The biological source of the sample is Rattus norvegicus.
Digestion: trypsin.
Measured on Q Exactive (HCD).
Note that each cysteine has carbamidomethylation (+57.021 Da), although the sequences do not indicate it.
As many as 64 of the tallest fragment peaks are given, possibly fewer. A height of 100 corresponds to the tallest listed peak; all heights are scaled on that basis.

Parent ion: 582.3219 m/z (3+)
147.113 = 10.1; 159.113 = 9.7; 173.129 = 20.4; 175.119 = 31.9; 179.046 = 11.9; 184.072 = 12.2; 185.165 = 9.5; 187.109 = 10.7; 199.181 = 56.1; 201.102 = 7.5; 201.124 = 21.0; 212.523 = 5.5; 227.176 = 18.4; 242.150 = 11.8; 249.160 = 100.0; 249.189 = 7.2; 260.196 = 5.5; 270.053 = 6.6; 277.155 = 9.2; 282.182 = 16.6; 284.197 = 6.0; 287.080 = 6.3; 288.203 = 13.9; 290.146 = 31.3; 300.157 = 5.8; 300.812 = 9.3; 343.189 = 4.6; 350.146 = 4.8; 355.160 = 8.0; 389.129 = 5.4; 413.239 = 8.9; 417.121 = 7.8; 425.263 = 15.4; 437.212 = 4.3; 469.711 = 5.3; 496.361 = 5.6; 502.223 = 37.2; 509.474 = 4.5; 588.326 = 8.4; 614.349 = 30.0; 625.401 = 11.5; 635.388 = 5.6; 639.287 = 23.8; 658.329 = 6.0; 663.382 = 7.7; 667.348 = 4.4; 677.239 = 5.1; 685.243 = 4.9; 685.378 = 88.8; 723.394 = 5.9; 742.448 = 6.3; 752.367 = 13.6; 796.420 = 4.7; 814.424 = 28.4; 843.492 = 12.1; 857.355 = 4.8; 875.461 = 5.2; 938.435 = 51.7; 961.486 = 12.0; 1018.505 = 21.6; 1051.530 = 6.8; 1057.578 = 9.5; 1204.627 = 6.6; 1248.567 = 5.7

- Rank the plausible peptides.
  1. LSVLQM(+15.99)DVTKPEQIK: firm

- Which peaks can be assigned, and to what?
  147.113 y1
173.129 a2
201.124 b2
260.196 y2
282.182 b3-H2O
413.239 y7-H2O++
614.349 y5
658.329 y11-NH3++
723.394 y12++
742.448 y6
843.492 y7
1057.578 y9
1204.627 y10

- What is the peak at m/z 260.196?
  Peak m/z 260.196 -> y2: the last 2 residues (IK), charge 1+.